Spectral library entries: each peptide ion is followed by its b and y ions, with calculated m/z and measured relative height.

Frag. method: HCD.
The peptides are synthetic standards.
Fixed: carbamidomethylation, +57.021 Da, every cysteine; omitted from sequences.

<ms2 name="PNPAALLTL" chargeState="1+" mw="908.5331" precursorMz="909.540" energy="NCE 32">
<mz>212.103 233.150 309.156 380.193 451.230 564.314 677.398 698.445 778.446</mz>
<intensity>0.76 0.05 0.15 0.54 0.93 1.00 0.35 0.23 0.10</intensity>
<annotation>"b2" "y2" "b3" "b4" "b5" "b6" "b7" "y7" "b8"</annotation>
</ms2>

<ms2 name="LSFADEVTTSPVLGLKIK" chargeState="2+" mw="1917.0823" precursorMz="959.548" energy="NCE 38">
<mz>147.113 201.123 260.197 348.192 388.292 419.229 501.376 534.256 558.397 663.298 671.481 770.550 867.603 954.635 1055.682 1156.730 1255.798 1384.841 1499.868 1570.905</mz>
<intensity>0.27 0.58 0.39 0.22 0.61 0.16 0.28 0.24 0.91 0.13 0.57 0.07 0.96 0.44 0.36 1.00 0.29 0.18 0.17 0.09</intensity>
<annotation>"y1" "b2" "y2" "b3" "y3" "b4" "y4" "b5" "y5" "b6" "y6" "y7" "y8" "y9" "y10" "y11" "y12" "y13" "y14" "y15"</annotation>
</ms2>

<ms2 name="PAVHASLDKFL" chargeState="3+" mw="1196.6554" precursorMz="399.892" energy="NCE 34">
<mz>132.102 169.097 203.116 238.634 268.166 279.170 282.150 338.692 396.206 405.224 407.265 465.756 476.262 515.290 522.292 563.294 635.376 676.378 722.408 791.405 793.445 930.504</mz>
<intensity>0.40 0.59 1.00 0.20 0.23 0.35 0.26 0.02 0.13 0.75 0.12 0.10 0.26 0.06 0.12 0.26 0.07 0.06 0.05 0.15 0.05 0.02</intensity>
<annotation>"y1" "b2" "b4++" "b5++" "b3" "y2" "b6++" "b7++" "b8++" "b4" "y3" "y8++" "b5" "y9++" "y4" "b6" "y5" "b7" "y6" "b8" "y7" "y8"</annotation>
</ms2>

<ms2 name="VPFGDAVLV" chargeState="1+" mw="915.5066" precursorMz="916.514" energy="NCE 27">
<mz>197.128 231.170 344.197 401.218 516.245 573.324 587.282 686.351 720.393 799.435 817.445</mz>
<intensity>0.04 0.01 0.03 0.04 0.15 0.02 0.76 1.00 0.02 0.59 0.17</intensity>
<annotation>"b2" "y2" "b3" "b4" "b5" "y6" "b6" "b7" "y7" "b8" "y8"</annotation>
</ms2>

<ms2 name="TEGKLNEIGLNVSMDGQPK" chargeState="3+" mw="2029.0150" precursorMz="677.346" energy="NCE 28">
<mz>147.113 231.098 244.166 429.246 488.232 528.290 544.273 585.312 634.846 675.313 678.362 762.345 772.384 861.413 885.468 942.489 975.456 1055.573 1145.562 1169.616</mz>
<intensity>0.06 0.06 0.11 0.09 0.02 0.02 0.06 0.06 0.06 0.12 1.00 0.42 0.09 0.11 0.08 0.15 0.14 0.06 0.06 0.03</intensity>
<annotation>"y1" "b2" "y2" "y4" "y9++" "b10++" "y5" "b11++" "b12++" "y6" "b13++" "y7" "b7" "y8" "b8" "b9" "y9" "b10" "y11" "b11"</annotation>
</ms2>